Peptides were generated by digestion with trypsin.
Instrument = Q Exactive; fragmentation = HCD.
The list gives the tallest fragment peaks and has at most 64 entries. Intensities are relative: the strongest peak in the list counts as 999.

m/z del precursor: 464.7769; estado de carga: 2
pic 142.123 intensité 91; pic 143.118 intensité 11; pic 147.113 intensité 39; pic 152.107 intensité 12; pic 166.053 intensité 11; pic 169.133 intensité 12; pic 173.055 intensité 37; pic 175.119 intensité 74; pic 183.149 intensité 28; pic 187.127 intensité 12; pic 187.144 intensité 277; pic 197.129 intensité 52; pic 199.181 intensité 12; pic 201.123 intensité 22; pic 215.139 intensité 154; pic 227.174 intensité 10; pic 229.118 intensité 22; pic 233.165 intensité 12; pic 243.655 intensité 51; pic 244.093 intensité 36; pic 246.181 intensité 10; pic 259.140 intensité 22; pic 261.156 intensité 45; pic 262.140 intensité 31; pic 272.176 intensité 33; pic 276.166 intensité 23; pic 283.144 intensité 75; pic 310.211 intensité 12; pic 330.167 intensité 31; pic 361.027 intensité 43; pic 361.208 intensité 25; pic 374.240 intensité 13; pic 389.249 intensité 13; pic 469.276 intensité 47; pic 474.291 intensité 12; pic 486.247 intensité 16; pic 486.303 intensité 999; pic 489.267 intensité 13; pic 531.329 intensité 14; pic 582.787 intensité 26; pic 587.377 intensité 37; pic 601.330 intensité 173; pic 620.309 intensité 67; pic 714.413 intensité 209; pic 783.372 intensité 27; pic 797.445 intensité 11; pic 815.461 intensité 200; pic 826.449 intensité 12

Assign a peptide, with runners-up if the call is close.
{"ITIDPITR": "firm"}

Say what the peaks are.
mz,ion
175.119,y1
276.166,y2
389.249,y3
486.303,y4
243.655,y4^2
601.330,y5
714.413,y6
815.461,y7
215.139,b2
259.140,y2-NH3
469.276,y4-NH3
797.445,y7-H2O
197.129,b2-H2O
310.211,b3-H2O
187.144,a2
201.123,internal-ID-CO
229.118,internal-ID
330.167,internal-TID

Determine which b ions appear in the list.
b2.

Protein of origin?
Methyl-viologen-reducing hydrogenase subunit A (MMINT_04840, R9T889, Methanomassiliicoccus intestinalis), residues 18 to 25.

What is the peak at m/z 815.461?
What appears at m/z 815.461 is y7, namely the last 7 residues (TIDPITR), charge 1+.